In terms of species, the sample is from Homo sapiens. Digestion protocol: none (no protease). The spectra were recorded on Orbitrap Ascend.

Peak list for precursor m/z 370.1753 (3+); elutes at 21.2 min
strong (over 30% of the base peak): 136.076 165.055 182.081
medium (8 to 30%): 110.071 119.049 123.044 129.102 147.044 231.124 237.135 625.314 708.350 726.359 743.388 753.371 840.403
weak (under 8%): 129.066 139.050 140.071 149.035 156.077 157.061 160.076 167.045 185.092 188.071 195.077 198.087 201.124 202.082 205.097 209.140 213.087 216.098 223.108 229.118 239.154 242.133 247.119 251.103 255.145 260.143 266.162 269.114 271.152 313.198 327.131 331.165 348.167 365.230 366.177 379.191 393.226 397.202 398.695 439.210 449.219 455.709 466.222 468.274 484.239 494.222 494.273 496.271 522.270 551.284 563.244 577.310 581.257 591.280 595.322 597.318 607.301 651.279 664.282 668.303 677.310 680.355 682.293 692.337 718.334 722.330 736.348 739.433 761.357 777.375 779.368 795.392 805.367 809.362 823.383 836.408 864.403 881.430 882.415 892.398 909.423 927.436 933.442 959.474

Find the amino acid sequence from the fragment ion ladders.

Precursor (3+) at m/z 370.1753: neutral mass 1107.504 Da.

Start at 1.007 (a proton) and follow the b series from the N-terminus:
b2 260.143: +259.136 = a gap (could be K + M, in either order)
b3 397.202: +137.059 = H
b4 496.271: +99.069 = V
b5 625.314: +129.043 = E
b6 726.359: +101.045 = T
b7 840.403: +114.044 = N
b8 927.436: +87.033 = S
Last b ion to whole peptide (MH+, less water): 163.06 = Y

These steps get as far as <gap 259.136>HVETNSY, leaving the gaps open.

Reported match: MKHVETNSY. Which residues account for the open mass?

- MK: calculated 259.135, observed 259.136
Whole peptide: calculated 1107.502 Da, measured 1107.504.

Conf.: near certain
Assigned peaks: immonium H at 110.071, immonium Y at 136.076, y1 at 182.081, int TN-H2O at 198.087, int VE-CO at 201.124, int NS at 202.082, int HV-CO at 209.140, int TN at 216.098, int VE at 229.118, int HV at 237.135, b2-H2O at 242.133, y2-H2O at 251.103, b2 at 260.143, int KH at 266.162, y2 at 269.114, int HVE-H2O at 348.167, int KHV at 365.230, int HVE at 366.177, b3-H2O at 379.191, b3 at 397.202, b8-NH3 2+ at 455.709, a4 at 468.274, int KHVE at 494.273, b4 at 496.271, a5 at 597.318, b5-H2O at 607.301, b5 at 625.314, b6-H2O at 708.350, b6 at 726.359, b7-NH3 at 823.383, b7 at 840.403, b8-H2O at 909.423, b8 at 927.436